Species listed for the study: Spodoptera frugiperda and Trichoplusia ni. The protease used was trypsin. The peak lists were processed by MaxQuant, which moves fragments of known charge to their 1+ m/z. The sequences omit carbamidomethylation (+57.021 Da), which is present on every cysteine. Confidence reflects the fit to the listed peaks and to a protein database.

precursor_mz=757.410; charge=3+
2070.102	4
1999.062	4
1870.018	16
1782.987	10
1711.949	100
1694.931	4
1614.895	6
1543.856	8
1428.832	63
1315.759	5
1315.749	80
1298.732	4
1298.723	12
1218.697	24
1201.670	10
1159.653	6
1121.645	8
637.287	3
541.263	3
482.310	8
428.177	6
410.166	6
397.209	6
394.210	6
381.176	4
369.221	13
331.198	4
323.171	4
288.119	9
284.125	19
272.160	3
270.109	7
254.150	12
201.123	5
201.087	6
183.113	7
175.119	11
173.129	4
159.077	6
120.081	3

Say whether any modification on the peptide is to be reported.
No.

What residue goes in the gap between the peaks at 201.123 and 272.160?
The gap amounts to 71.037; the matching residue is alanine (A) at residue mass 71.037.

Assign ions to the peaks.
- y1 +R, 175.119
- y4 +PPL, 482.310
- y10, 1121.645
- y11 +P, 1218.697
- y12 +P, 1315.749
- y13 +L, 1428.832
- y14 +D, 1543.856
- y15 +A, 1614.895
- y16 +P, 1711.949
- y17 +A, 1782.987
- y18 +S, 1870.018
- y19 +E, 1999.062
- y20 +A, 2070.102
- b2 +LS, 201.123
- b3 +A, 272.160
- y11-NH3, 1201.670
- y12-NH3, 1298.723
- y16-NH3, 1694.931
- b2-H2O, 183.113
- b3-H2O, 254.150
- b6-H2O, 541.263
- a2, 173.129
- int SA, 159.077
- int AE, 201.087
- int SAE-H2O, 270.109
- int PAD, 284.125
- int SAE, 288.119
- int PPGE, 381.176
- int PADL, 397.209

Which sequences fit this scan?
LSAESAPADLPPPGEISRPPLR (confident)

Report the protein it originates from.
Uncharacterized protein LOC118280206 (LOC118280206, A0A9R0E4D1, Spodoptera frugiperda), residues 1474 to 1495 (shared; other genes: 1).

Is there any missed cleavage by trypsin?
None.